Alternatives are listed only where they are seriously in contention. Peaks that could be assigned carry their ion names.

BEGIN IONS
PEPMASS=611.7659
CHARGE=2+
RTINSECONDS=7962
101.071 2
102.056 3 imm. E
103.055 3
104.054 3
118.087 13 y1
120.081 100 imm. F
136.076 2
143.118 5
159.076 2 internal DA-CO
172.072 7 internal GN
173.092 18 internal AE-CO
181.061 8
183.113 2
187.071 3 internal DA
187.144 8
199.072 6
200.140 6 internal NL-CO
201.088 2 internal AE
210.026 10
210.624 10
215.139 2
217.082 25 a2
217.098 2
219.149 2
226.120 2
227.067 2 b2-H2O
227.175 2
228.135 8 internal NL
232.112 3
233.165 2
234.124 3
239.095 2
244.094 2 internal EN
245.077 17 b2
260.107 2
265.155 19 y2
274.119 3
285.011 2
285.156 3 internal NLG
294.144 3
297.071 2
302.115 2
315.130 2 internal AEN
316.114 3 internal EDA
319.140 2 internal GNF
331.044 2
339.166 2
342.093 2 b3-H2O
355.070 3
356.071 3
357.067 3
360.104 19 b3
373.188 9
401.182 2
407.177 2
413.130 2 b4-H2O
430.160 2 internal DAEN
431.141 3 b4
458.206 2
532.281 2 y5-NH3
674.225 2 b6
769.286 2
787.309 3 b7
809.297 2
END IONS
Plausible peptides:
* DEDAENLGNFV - 99%
Mods: none
Elemental formula: C51H75N13O22
Calculated mass: 1221.5150 Da
Explained intensity: 69%
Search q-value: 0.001
Protein: Sodium/potassium-transporting ATPase subunit beta-2 (ATP1B2, P14415)
Position in protein: 205-215
Taxon: Homo sapiens
Stretches of unproven order: D1-E2, E5-N6, G8-N9

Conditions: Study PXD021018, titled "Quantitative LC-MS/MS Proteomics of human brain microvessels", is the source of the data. The biological source of the sample is Homo sapiens. Experimental condition: material: brain microvessels; extract: tryptic peptides (FASP). Proteolysis: trypsin. Setup: Q Exactive HF, HCD.